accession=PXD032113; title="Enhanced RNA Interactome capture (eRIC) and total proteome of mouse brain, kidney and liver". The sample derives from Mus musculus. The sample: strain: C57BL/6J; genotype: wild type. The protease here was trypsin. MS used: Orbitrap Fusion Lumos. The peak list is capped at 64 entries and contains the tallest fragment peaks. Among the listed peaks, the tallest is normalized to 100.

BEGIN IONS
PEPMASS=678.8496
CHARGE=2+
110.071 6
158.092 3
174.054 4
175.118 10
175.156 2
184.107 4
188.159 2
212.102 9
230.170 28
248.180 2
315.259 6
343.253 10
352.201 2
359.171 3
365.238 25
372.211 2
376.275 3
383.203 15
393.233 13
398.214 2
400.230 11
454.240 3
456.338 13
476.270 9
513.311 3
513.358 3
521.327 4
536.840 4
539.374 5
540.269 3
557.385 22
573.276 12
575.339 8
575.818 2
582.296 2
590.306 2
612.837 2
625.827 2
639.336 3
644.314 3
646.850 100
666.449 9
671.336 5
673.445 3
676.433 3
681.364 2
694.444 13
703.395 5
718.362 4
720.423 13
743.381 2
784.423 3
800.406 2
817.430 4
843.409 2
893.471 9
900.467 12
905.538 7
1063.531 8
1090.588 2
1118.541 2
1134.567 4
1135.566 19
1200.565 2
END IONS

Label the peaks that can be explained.
158.092 [y1-NH3], 175.118 [y1], 230.170 [cleaved tag], 365.238 [a1], 383.203 [y4-NH3], 393.233 [b1], 400.230 [y4], 476.270 [b2-CH4SO], 540.269 [b2], 573.276 [y5-NH3], 575.339 [b3-CH4SO], 590.306 [y5], 639.336 [b3], 646.850 [precursor-CH4SO^2+], 703.395 [b4-CH4SO], 718.362 [y6], 800.406 [y7-NH3], 817.430 [y7], 893.471 [b5-CH4SO], 900.467 [y8-CH4SO]

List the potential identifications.
(tmt)-YM(ox)VQW(kyn)PGAR
Confidence: 0.90

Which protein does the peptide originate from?
Constitutive coactivator of PPAR-gamma-like protein 1 (FAM120A, Q6A0A9), residues 719 to 727.